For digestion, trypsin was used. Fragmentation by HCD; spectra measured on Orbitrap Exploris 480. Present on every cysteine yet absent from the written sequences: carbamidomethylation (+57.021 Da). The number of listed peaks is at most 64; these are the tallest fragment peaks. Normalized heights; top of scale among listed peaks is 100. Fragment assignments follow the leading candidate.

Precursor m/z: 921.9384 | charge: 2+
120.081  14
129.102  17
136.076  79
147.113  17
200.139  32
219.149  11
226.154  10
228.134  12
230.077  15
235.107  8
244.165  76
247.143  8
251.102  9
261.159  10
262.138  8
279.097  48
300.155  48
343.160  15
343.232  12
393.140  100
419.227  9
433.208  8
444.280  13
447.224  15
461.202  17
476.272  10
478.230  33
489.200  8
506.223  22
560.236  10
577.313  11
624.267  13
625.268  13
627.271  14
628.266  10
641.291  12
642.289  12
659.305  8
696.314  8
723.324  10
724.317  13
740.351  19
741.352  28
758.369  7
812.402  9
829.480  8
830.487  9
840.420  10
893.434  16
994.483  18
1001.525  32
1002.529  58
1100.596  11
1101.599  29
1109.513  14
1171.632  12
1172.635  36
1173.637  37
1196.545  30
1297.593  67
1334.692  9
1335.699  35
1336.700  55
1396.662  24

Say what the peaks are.
147.113 [y1 +K] | 262.138 [y2 +D] | 476.272 [y4 +TL] | 577.313 [y5 +T] | 893.434 [y8 +GCV] | 994.483 [y9 +T] | 1109.513 [y10 +D] | 1196.545 [y11 +S] | 1297.593 [y12 +T] | 1396.662 [y13 +V] | 300.155 [b3 +ADI] | 447.224 [b4 +F] | 129.102 [y1-H2O] | 419.227 [a4] | 120.081 [imm F]

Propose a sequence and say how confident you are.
{"ADIFVTSDTGCVTTLDK": "very likely"}
Likely also present: YDNIYAVGDSNALTVPK/2 at m/z 920.46, with 244.165 [y2] | 279.097 [b2] | 343.232 [y3] | 393.140 [b3] | 444.280 [y4] | 506.223 [b4] | 829.480 [y8] | 1001.525 [y10] | 1100.596 [y11] | 1171.632 [y12] | 1334.692 [y13]